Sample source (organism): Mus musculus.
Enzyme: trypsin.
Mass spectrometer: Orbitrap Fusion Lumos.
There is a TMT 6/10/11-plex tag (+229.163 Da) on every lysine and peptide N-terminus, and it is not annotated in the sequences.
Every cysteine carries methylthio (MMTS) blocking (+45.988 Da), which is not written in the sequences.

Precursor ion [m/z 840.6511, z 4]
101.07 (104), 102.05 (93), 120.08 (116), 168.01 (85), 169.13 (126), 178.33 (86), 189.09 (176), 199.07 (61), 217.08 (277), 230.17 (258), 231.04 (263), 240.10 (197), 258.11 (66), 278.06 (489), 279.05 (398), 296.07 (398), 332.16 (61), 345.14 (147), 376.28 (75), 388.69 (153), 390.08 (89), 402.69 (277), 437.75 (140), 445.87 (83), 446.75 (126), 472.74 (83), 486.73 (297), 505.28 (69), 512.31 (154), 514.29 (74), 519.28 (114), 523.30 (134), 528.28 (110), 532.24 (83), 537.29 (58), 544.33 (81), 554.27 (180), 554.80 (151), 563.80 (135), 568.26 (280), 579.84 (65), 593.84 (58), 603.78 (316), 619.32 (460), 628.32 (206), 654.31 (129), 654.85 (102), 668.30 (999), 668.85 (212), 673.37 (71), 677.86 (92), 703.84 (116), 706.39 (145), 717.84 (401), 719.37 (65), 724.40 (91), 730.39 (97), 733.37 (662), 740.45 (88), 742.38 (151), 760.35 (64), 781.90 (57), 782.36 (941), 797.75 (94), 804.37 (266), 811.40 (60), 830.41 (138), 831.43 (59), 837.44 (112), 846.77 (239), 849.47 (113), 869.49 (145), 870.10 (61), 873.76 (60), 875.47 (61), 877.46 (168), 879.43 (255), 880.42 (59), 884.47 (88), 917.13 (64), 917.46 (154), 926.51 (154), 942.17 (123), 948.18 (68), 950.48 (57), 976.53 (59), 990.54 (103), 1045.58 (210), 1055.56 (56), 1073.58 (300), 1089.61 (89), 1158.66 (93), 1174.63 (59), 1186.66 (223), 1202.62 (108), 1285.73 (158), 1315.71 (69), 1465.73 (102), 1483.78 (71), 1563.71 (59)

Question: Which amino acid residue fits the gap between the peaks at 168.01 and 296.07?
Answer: It works out to 128.06, which fits glutamine (Q) (residue mass 128.06).

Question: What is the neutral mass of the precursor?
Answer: A neutral mass of 3358.575 Da follows from (m/z − 1.00728) × 4.

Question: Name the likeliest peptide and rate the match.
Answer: RGS(+79.97)GHPAYAEVEPVGEKEGFIVSEQC
Conf.: 99%

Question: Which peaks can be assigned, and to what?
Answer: [(668.30, "b10++"), (782.36, "b12++"), (733.37, "b12-H3PO4++"), (278.06, "y2-H2O+"), (619.32, "b10-H3PO4++"), (717.84, "b11++"), (296.07, "y2+"), (279.05, "y2-NH3+"), (603.78, "b9++"), (486.73, "b7++"), (568.26, "b8++"), (217.08, "int. SE"), (402.69, "b5++"), (804.37, "b5+"), (230.17, "cleaved tag"), (879.43, "b20+++"), (668.85, "b11-H3PO4++"), (240.10, "int. EQ-H2O"), (189.09, "int. SE-CO"), (512.31, "b3-H3PO4+"), (917.46, "b21+++ iso1"), (554.80, "b9-H3PO4++"), (345.14, "int. SEQ"), (869.49, "int. PVGEKE"), (706.39, "b5-H3PO4+"), (437.75, "b7-H3PO4++"), (830.41, "b19+++"), (120.08, "immonium F"), (519.28, "b8-H3PO4++"), (101.07, "immonium Q"), (1465.73, "b12-H3PO4+"), (102.05, "immonium E"), (740.45, "int. PVGEK"), (168.01, "y1+"), (445.87, "b10+++"), (532.24, "int. PAYAE"), (544.33, "int. GEK"), (673.37, "int. GEKE"), (1483.78, "b24-H3PO4++"), (258.11, "int. EQ"), (917.13, "b21+++"), (199.07, "int. SE-H2O"), (332.16, "int. PAY"), (811.40, "b18+++"), (831.43, "b14-H3PO4++"), (1563.71, "b12+"), (880.42, "b14++"), (781.90, "b13-H3PO4++")]